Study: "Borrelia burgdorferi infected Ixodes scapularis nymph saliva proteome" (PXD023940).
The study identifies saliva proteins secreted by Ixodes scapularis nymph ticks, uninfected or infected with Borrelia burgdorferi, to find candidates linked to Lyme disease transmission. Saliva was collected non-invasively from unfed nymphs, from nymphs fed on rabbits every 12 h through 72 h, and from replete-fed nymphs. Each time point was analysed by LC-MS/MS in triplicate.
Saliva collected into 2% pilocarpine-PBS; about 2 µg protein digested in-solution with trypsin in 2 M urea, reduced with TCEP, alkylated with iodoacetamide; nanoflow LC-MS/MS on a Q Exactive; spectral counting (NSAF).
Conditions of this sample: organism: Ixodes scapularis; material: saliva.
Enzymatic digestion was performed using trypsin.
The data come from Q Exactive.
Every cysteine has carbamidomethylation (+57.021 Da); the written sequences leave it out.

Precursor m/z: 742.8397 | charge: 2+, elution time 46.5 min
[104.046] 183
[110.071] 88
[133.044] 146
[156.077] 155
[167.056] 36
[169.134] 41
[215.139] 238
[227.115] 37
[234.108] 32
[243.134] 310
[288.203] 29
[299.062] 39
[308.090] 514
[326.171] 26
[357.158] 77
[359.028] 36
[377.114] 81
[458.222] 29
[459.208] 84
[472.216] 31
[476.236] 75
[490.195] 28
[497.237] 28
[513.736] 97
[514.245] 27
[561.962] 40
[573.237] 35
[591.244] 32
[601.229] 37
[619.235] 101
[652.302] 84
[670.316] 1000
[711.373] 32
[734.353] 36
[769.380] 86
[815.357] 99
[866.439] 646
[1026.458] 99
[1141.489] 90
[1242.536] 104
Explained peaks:
y1 +H: 156.077
y2 +A: 227.115
y5 +GST: 472.216
y7 +PT: 670.316
y8 +V: 769.380
y9 +P: 866.439
y10 +C: 1026.458
y10^2: 513.736
y11 +D: 1141.489
y12 +T: 1242.536
b2 +LE: 243.134
b4 +TD: 459.208
b5 +C: 619.235
b7 +PV: 815.357
y7-H2O: 652.302
b3-H2O: 326.171
b5-H2O: 601.229
a2: 215.139
a5: 591.244
CPV internal: 357.158
TDC internal: 377.114
immonium H: 110.071
immonium C(cam): 133.044
Best hit: LETDCPVPTGSTAH, probability 99%
Mods: only the fixed ones; Intensity explained: 75%; Protein: Secreted protein, putative (8051706, B7P1X2); Location: 124-137; Precursor neutral mass: 1483.665 Da